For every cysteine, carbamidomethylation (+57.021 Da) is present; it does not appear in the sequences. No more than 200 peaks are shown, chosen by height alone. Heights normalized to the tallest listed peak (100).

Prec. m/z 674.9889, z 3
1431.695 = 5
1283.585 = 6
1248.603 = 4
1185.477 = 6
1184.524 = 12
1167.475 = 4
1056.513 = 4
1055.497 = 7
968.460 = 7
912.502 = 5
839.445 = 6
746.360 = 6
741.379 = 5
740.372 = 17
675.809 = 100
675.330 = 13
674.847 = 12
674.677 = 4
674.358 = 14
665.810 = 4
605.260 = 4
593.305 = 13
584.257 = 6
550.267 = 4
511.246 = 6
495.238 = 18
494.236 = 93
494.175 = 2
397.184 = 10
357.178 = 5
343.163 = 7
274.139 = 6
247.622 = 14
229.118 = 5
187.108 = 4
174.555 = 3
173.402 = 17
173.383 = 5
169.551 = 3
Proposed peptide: VENPAGTNGQSEVFVPPSGH - 90%
PTMs: none
Formula: C87H131N25O31
Precursor mass error: +0.3 ppm
Matched intensity: 49%
Protein's organism: Ferrimicrobium acidiphilum
Specificity: one end was not made by the enzyme
Residues the ladder does not order: V1-E2, P4-A5, G6-Q10, S11-E12, P17-H20
Assigned peaks: 397.184 -> y4; 494.236 -> y5 +P; 247.622 -> y5^2+; 593.305 -> y6 +V; 740.372 -> y7 +F; 839.445 -> y8 +V; 229.118 -> b2 +VE; 343.163 -> b3 +N; 511.246 -> b5 +PA; 968.460 -> b10; 1184.524 -> b12 +SE; 1283.585 -> b13 +V; 550.267 -> b6-H2O; 1167.475 -> b12-NH3; 495.238 -> y5 isotope; 741.379 -> y7 isotope

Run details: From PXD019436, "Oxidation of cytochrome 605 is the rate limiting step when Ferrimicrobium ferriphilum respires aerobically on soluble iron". The biological source of the sample is Ferrimicrobium acidiphilum DSM 19497. Peptides were generated by digestion with trypsin. The measurements used Orbitrap Fusion as the mass spectrometer and HCD for fragmentation.